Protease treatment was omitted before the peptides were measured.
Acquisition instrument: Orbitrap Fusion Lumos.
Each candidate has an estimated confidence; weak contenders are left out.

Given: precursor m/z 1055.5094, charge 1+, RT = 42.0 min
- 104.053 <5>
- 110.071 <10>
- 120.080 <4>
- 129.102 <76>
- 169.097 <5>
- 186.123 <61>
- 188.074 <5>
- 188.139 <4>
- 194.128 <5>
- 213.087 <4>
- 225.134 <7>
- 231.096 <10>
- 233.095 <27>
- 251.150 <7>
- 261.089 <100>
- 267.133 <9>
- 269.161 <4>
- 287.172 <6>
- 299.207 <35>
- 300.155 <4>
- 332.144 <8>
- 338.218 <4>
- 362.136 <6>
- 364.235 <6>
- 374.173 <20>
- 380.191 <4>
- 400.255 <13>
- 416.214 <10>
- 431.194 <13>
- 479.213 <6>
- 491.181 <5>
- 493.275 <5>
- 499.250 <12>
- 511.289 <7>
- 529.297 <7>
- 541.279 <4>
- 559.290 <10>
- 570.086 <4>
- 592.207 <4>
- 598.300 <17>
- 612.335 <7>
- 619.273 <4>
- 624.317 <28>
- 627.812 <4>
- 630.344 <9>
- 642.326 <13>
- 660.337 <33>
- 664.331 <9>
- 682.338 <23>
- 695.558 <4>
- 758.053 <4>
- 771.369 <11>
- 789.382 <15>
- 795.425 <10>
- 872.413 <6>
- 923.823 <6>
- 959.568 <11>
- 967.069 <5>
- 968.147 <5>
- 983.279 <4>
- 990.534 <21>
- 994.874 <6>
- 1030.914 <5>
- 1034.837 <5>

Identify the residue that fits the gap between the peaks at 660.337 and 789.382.
A gap of 129.045 fits glutamate (E), residue mass 129.043.

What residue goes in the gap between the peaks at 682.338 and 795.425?
The observed gap, 113.087, agrees with the residue mass of leucine or isoleucine (L/I), 113.084.

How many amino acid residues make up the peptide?
Length: 9 residues.

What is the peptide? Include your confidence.
#1 MEIGKTETF - 99%

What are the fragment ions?
- y2, 267.13
- y6, 682.34
- y7, 795.43
- b2, 261.09
- b3, 374.17
- b4, 431.19
- b5, 559.29
- b6, 660.34
- b7, 789.38
- y4-H2O, 479.21
- y6-H2O, 664.33
- b5-H2O, 541.28
- b6-H2O, 642.33
- b7-H2O, 771.37
- b8-H2O, 872.41
- a2, 233.10
- internal-GK, 186.12
- internal-TE-H2O, 213.09
- internal-TE, 231.10
- internal-GKT-H2O, 269.16
- internal-GKT, 287.17
- internal-IGK, 299.21
- internal-EIG, 300.16
- internal-TET, 332.14
- internal-IGKT, 400.26
- internal-GKTE, 416.21
- imm M, 104.05
- imm F, 120.08

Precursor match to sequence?
A theoretical m/z of 1055.5078 puts the error at +1.5 ppm.

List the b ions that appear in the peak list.
b2, b3, b4, b5, b6 and b7.

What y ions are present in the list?
y2, y6 and y7.